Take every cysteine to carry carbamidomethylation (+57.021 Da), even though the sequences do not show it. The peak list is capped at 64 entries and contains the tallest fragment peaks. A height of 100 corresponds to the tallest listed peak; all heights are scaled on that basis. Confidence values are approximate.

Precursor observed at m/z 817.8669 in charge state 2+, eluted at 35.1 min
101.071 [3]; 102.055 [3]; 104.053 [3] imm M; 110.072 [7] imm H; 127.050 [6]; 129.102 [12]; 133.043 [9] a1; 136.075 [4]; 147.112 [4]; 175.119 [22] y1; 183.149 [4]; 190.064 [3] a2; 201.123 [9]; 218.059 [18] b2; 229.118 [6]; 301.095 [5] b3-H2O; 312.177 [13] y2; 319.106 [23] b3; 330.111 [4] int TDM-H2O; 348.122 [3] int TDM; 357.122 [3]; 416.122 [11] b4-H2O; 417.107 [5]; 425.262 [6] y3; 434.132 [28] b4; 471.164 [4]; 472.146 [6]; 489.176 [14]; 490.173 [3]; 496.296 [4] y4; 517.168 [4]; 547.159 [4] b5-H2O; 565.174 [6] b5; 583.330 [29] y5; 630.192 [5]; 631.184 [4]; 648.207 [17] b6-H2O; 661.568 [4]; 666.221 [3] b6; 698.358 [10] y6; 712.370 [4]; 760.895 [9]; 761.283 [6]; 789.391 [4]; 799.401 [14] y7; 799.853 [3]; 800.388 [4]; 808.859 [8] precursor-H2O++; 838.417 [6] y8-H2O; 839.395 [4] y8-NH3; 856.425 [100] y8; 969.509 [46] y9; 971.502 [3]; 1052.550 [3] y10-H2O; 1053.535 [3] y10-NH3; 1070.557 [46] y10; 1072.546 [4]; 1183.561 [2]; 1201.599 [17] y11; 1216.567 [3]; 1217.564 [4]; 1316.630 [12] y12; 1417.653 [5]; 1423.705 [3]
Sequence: CGTDMTIGTDSALHR
Chance of being right: 99%
PTMs: only the fixed ones; Calculated mass: 1633.7188 Da; Precursor error: +0.2 ppm; Observed mass: 1633.719 Da

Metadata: Species: Homo sapiens. Fragmented using HCD.